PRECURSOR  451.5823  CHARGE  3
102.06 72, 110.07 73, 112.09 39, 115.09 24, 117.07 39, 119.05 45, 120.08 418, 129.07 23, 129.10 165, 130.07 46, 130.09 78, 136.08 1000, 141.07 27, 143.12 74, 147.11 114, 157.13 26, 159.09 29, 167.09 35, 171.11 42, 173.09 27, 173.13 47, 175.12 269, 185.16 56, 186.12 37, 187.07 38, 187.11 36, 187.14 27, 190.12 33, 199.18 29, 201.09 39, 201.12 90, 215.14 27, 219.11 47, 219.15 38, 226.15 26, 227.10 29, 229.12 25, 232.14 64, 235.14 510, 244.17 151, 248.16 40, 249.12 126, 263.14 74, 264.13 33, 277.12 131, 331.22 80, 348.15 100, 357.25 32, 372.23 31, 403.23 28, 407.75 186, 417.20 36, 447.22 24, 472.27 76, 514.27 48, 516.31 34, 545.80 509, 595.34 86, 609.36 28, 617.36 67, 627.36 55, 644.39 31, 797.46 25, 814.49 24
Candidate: YVFEAVLAERR
Certainty: 99%
Mods: none
Formula: C62H97N17O17
Calculated monoisotopic mass: 1351.7248 Da
Intensity explained: 69%
Bonds covered: 8 of 10
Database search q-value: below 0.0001
From protein: Asparagine--tRNA ligase (asnS, B6EKD0)
Protein's organism: Aliivibrio salmonicida
Precursor neutral mass: 1351.725 Da
Residues the ladder does not order: L7-E9
What each peak is: 175.12 (y1); 331.22 (y2); 644.39 (y5); 372.23 (y6^2); 814.49 (y7); 407.75 (y7^2); 472.27 (y8^2); 545.80 (y9^2); 595.34 (y10^2); 263.14 (b2); 514.27 (y4-NH3); 627.36 (y5-NH3); 797.46 (y7-NH3); 235.14 (a2); 143.12 (AV-CO internal); 171.11 (AV internal); 173.09 (EA-CO internal); 201.09 (EA internal); 249.12 (FE-CO internal); 277.12 (FE internal); 348.15 (FEA internal); 447.22 (VFEA internal); 102.06 (imm(E)); 112.09 (imm(R-NH3)); 120.08 (imm(F)); 136.08 (imm(Y))

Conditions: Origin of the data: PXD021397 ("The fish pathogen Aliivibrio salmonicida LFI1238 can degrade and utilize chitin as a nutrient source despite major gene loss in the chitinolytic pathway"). Organism(s): Aliivibrio salmonicida LFI1238. Sample details: strain: LFI1238; medium: minimal medium with 1% beta-chitin as sole carbon source; time: mid-exponential phase. The peptides come from proteins digested with trypsin. For these measurements the instrument was Q Exactive and fragmentation was done by HCD.